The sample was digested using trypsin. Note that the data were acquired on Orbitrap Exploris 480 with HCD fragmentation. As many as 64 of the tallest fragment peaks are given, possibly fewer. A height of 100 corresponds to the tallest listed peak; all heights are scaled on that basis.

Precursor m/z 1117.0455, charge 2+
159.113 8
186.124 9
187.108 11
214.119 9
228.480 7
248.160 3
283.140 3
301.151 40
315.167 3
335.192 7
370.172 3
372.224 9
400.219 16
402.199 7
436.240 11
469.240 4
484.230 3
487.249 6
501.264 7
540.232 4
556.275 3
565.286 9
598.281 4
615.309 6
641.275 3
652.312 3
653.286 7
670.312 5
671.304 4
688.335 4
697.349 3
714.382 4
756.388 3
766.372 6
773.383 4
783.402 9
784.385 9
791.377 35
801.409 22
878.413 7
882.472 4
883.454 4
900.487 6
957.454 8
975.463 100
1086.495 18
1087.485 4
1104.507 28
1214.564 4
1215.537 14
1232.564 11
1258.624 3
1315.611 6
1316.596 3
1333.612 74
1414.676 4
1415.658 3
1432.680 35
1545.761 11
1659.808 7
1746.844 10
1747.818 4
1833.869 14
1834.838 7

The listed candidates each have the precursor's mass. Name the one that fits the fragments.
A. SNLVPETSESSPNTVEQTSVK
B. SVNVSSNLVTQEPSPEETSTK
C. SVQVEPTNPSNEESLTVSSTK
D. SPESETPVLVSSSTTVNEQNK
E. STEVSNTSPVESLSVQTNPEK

Option B. Matched b and y ions stand at 2 for A, 23 for B, 4 for C, 0 for D and 3 for E.

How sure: confident
Assigned peaks:
| m/z | ion |
|---|---|
| 159.11 | a2 |
| 186.12 | int. VN-28 |
| 187.11 | b2 |
| 214.12 | int. VN |
| 248.16 | y2 |
| 283.14 | b3-18 |
| 301.15 | b3 |
| 315.17 | int. SNL |
| 335.19 | y3 |
| 372.22 | a4 |
| 400.22 | b4 |
| 402.20 | int. SSNL |
| 436.24 | y4 |
| 469.24 | b5-18 |
| 487.25 | b5 |
| 540.23 | int. PSPEE |
| 556.28 | b6-18 |
| 565.29 | y5 |
| 641.28 | int. PSPEET |
| 670.31 | b7-18 |
| 671.30 | b7-17 |
| 773.38 | y14^2+ |
| 783.40 | b8-18 |
| 784.39 | b8-17 |
| 791.38 | y7 |
| 801.41 | b8 |
| 878.41 | y8 |
| 882.47 | b9-18 |
| 883.45 | b9-17 |
| 900.49 | b9 |
| 957.45 | y9-18 |
| 975.46 | y9 |
| 1086.50 | y10-18 |
| 1087.49 | y10-17 |
| 1104.51 | y10 |
| 1214.56 | y11-18 |
| 1215.54 | y11-17 |
| 1232.56 | y11 |
| 1258.62 | b12 |
| 1315.61 | y12-18 |
| 1316.60 | y12-17 |
| 1333.61 | y12 |
| 1414.68 | y13-18 |
| 1415.66 | y13-17 |
| 1432.68 | y13 |
| 1545.76 | y14 |
| 1659.81 | y15 |
| 1746.84 | y16 |
| 1833.87 | y17 |